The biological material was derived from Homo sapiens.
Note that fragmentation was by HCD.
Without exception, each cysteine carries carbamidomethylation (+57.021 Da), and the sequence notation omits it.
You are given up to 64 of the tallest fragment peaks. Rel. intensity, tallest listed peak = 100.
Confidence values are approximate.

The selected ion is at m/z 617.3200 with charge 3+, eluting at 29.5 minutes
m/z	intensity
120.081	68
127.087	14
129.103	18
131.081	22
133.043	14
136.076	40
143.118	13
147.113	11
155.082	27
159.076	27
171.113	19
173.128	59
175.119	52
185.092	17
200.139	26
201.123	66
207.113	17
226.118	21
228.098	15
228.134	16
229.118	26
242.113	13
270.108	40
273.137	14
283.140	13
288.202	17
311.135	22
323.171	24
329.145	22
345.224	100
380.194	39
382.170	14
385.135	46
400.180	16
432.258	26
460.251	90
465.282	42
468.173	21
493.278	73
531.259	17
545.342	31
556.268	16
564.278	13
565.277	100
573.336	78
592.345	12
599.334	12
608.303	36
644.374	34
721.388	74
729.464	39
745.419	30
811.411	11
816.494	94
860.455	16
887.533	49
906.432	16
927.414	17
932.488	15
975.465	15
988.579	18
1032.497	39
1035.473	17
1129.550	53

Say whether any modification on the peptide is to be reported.
Yes, it bears deamidation on N15.

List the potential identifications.
1. VEPPQGIPGDDTALN[Deamidated]GIR (0.90)

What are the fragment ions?
345.224: y3, 565.277: y11++, 460.251: y4, 573.336: y5, 721.388: b7, 493.278: internal PPQGI, 201.123: a2, 1129.550: y11, 175.119: y1, 385.135: internal PGDD, 270.108: internal PGD, 380.194: internal PPQG, 1032.497: y10, 608.303: b6, 644.374: y6, 745.419: y7, 155.082: internal PG, 229.118: b2, 323.171: internal PPQ, 226.118: internal PQ, 171.113: internal GI, 288.202: y2, 556.268: y11-H2O++, 860.455: y8, 975.465: y9, 127.087: internal PG-CO, 143.118: internal GI-CO, 283.140: internal PQG, 811.411: y16++

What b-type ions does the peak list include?
b2, b6 and b7.

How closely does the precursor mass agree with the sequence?
Taking 617.3145 as the calculated m/z, the error equals +8.9 ppm.

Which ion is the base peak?
Identity of m/z 345.224: y3 - the last 3 residues (GIR), charge 1+.

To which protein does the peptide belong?
Vitelline membrane outer layer protein 1 homolog (VMO1, Q7Z5L0), residues 66 to 83.